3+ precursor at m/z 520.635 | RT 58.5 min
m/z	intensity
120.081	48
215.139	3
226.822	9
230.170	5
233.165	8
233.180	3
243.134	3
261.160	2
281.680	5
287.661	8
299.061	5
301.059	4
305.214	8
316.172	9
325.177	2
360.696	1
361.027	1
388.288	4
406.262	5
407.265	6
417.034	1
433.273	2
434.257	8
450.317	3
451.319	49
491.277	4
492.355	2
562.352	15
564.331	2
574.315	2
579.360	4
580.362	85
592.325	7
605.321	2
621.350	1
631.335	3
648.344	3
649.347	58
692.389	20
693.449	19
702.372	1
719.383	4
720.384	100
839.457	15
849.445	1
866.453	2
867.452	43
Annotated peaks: 720.38 (b5), 580.36 (y2), 649.35 (b4), 451.32 (y1), 120.08 (immonium F), 867.45 (b6), 692.39 (a5), 693.45 (y3), 562.35 (y2-H2O), 839.46 (a6), 434.26 (b1), 233.17 (int(FI-CO)), 305.21 (intact tag), 592.33 (b3), 281.68 (y2-H2O²⁺), 406.26 (a1), 491.28 (b2), 243.13 (int(IE)), 215.14 (int(IE-CO)), 631.34 (b4-H2O), 574.32 (b3-H2O), 564.33 (a3), 261.16 (int(FI)), 702.37 (b5-H2O), 849.45 (b6-H2O), 621.35 (a4)
Top hit: (+304.21)-EGTGAFIEK(+304.21) (0.99)
Modified residues: a TMTpro tag on the N-terminus and a TMTpro tag on K9; Chemical formula: C58[13C]14H116N12[15N]4O21; Bonds covered: 8 of 8; Source protein: Uncharacterized protein (Bd1852, Q6MLZ9); Position in protein: 249-257; Neutral mass: 1558.883 Da; Stretches of unproven order: none

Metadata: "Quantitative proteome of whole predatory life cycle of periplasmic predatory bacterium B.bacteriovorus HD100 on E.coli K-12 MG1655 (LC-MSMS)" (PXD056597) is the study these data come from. The material is from Bdellovibrio bacteriovorus HD100. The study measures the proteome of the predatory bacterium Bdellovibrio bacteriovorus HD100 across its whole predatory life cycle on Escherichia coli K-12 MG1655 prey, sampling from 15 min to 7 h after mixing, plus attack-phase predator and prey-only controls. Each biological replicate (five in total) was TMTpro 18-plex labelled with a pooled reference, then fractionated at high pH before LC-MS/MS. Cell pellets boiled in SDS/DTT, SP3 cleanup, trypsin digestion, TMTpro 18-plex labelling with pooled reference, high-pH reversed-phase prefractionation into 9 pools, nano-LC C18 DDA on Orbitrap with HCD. Experimental condition: strain: HD100 and K-12 MG1655; material: cell pellet; genotype: wild type; medium: Ca/HEPES buffer. The enzyme used for digestion was trypsin. Instrument: Orbitrap Fusion Lumos.